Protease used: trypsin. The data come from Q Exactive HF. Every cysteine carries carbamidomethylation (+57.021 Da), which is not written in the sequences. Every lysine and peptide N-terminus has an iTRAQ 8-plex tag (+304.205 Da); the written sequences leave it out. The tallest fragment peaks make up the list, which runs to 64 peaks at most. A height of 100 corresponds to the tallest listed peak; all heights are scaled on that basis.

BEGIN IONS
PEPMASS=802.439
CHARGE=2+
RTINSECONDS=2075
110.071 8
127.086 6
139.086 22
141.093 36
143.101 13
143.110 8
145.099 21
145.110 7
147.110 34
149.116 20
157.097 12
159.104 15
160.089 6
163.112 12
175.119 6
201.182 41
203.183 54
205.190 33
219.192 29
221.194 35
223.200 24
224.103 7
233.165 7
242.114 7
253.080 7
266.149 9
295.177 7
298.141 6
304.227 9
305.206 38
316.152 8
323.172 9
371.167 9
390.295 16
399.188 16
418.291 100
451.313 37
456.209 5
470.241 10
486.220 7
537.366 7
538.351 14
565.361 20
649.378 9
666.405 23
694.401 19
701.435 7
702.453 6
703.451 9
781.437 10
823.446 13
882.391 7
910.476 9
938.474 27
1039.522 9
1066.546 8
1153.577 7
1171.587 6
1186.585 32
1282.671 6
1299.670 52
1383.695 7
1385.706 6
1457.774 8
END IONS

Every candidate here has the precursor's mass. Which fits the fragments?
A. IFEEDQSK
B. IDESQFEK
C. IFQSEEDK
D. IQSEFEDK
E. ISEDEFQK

A, sequence IFEEDQSK. b and y ions matched in the spectrum: 14 for A, 4 for B, 6 for C, 4 for D and 4 for E.

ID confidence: 99%
Interpreted peaks:
418.291 → b1
451.313 → y1
1186.585 → y7
938.474 → b5
666.405 → y3
565.361 → b2
694.401 → b3
390.295 → a1
538.351 → y2
823.446 → b4
781.437 → y4
1039.522 → y6
649.378 → y3-17
910.476 → y5
1066.546 → b6
537.366 → a2
1153.577 → b7